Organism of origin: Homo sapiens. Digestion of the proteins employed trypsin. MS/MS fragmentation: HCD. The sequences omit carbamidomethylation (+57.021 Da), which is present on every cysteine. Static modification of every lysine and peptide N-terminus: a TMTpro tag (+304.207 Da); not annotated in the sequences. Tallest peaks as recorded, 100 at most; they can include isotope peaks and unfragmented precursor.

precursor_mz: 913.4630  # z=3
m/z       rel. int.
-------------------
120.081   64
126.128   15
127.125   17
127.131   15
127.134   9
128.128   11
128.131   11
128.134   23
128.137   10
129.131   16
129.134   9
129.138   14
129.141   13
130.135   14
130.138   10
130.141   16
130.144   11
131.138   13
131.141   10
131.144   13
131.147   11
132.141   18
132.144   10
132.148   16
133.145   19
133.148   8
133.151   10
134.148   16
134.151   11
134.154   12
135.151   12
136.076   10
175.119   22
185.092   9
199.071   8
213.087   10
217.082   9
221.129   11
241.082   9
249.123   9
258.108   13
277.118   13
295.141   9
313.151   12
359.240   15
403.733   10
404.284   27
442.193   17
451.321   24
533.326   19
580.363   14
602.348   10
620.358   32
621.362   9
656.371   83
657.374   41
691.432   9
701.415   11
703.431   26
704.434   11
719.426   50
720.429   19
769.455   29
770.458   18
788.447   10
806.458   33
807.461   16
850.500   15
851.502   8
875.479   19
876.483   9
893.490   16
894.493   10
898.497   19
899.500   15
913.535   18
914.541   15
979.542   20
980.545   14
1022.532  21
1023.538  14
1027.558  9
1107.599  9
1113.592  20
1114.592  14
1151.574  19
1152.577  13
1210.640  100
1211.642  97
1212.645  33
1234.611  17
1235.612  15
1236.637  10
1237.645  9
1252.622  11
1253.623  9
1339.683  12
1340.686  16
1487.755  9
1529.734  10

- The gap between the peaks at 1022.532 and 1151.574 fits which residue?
  The spacing comes out at 129.042. That corresponds to glutamate (E), residue mass 129.043.

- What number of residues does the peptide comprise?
  22 residues long.

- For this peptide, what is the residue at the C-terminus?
  R (arginine).

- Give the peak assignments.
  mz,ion
175.119,y1
359.240,y3
656.371,y6
769.455,y7
898.497,y8
1113.592,y10
1210.640,y11
1339.683,y12
404.284,b1
533.326,b2
620.358,b3
719.426,b4
806.458,b5
893.490,b6
1022.532,b7
1151.574,b8
1252.622,b9
602.348,b3-H2O
701.415,b4-H2O
788.447,b5-H2O
875.479,b6-H2O
1234.611,b9-H2O
691.432,a4
185.092,PS internal
199.071,ES-H2O internal
217.082,ES internal
221.129,TF-CO internal
249.123,TF internal
258.108,QE internal
277.118,FE internal
295.141,PSQ-H2O internal
313.151,PSQ internal
442.193,EPSQ internal
120.081,imm(F)
126.128,tag reporter
127.125,tag reporter
127.131,tag reporter
127.134,tag reporter
128.128,tag reporter
128.131,tag reporter
128.134,tag reporter
128.137,tag reporter
129.131,tag reporter
129.134,tag reporter
129.138,tag reporter
129.141,tag reporter
130.135,tag reporter
130.138,tag reporter
130.141,tag reporter
130.144,tag reporter
131.138,tag reporter
131.141,tag reporter
131.144,tag reporter
131.147,tag reporter
132.141,tag reporter
132.144,tag reporter
132.148,tag reporter
133.145,tag reporter
133.148,tag reporter
133.151,tag reporter
134.148,tag reporter
134.151,tag reporter
134.154,tag reporter
135.151,tag reporter
621.362,b3 13C
657.374,y6 13C
720.429,b4 13C
770.458,y7 13C
807.461,b5 13C
876.483,b6-H2O 13C
894.493,b6 13C
899.500,y8 13C
1023.538,b7 13C
1114.592,y10 13C
1152.577,b8 13C
1211.642,y11 13C
1212.645,y11 13C2
1235.612,b9-H2O 13C
1253.623,b9 13C
1340.686,y12 13C

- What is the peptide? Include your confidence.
  VESVSSEETFEPSQELPAEALR
Confidence: 99%

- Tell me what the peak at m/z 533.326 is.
  What appears at m/z 533.326 is b2, namely the first 2 residues (VE), charge 1+.

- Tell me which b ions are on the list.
  b1, b2, b3, b4, b5, b6, b7, b8 and b9.

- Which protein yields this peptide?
  Glycogenin-2 (GYG2, O15488), residues 418 to 439.

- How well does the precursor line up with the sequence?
  Expected m/z 913.4612; deviation +1.9 ppm.